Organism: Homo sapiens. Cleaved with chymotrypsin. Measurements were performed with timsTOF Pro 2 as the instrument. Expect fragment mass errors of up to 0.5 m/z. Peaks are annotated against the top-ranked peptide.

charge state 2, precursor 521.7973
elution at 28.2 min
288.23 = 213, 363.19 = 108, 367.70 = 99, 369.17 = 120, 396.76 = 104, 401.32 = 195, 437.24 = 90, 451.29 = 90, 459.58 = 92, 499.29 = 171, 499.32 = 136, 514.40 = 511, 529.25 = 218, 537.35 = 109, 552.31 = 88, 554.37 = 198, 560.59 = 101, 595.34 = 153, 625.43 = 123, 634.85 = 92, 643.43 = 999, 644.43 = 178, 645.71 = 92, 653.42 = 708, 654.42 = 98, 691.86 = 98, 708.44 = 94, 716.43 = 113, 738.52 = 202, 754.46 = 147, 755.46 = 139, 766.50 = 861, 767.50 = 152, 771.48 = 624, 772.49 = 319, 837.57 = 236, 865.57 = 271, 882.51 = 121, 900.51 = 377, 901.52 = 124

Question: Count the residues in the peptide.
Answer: A total of 9 residues.

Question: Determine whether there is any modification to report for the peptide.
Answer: No.

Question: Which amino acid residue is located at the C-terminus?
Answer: Leucine or isoleucine, i.e. L/I.

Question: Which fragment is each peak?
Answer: 288.23 = y2, 401.32 = y3, 514.40 = y4, 529.25 = b5, 643.43 = y5, 644.43 = y5 iso1, 754.46 = y6-NH3, 771.48 = y6, 772.49 = y6 iso1, 882.51 = y7-H2O, 900.51 = y7, 901.52 = y7 iso1

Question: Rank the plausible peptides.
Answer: AAEQELIRL, 99%

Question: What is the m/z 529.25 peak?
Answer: Ion: b5. m/z: 529.25. Corresponds to the first 5 residues (AAEQE), charge 1+.